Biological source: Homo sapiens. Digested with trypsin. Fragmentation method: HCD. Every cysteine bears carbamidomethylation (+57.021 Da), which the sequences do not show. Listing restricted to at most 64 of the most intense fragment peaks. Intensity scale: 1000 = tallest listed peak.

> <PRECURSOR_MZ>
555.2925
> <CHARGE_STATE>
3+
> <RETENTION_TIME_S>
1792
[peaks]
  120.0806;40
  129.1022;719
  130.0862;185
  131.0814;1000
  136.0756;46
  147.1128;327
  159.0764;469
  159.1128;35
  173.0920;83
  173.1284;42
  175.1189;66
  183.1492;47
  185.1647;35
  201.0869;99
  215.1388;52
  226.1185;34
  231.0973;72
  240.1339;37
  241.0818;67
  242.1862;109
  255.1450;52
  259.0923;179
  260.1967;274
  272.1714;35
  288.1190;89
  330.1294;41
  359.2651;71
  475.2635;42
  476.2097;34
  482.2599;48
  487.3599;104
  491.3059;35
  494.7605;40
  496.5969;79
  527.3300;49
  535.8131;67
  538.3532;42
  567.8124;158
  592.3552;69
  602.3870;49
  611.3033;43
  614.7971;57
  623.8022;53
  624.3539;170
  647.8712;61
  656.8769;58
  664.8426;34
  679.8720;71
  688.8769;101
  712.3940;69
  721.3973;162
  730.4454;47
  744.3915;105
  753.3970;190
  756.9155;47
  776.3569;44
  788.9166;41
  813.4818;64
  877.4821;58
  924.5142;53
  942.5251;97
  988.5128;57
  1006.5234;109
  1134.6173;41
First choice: SAEELKEM[+15.9949]QDKVIK 0.99
Mods: oxidation on M8
Calculated mass: 1662.8498 Da
Protein match: Structural maintenance of chromosomes protein 2 (SMC2, O95347)
Position in protein: 249-262
Order not fixed by the main ion series: none
Peak annotations: 129.1022 is y(1)-H2O, 130.0862 is y(1)-NH3, 131.0814 is a(2), 147.1128 is y(1), 159.0764 is b(2), 173.0920 is int AE-CO, 201.0869 is int AE, 231.0973 is int EE-CO, 241.0818 is int EE-H2O, 242.1862 is y(2)-H2O, 259.0923 is int EE, 260.1967 is y(2), 288.1190 is b(3), 330.1294 is int AEE, 359.2651 is y(3), 487.3599 is y(4), 494.7605 is y(8)-H2O 2+, 535.8131 is y(9)-CH4SO 2+, 567.8124 is y(9) 2+, 592.3552 is y(10)-CH4SO 2+, 602.3870 is y(5), 624.3539 is y(10) 2+, 656.8769 is y(11)-CH4SO 2+, 679.8720 is y(11)-H2O 2+, 688.8769 is y(11) 2+, 721.3973 is y(12)-CH4SO 2+, 730.4454 is y(6), 744.3915 is y(12)-H2O 2+, 753.3970 is y(12) 2+, 756.9155 is y(13)-CH4SO 2+, 788.9166 is y(13) 2+, 813.4818 is y(7)-CH4SO, 877.4821 is y(7), 942.5251 is y(8)-CH4SO, 988.5128 is y(8)-H2O, 1006.5234 is y(8), 1134.6173 is y(9)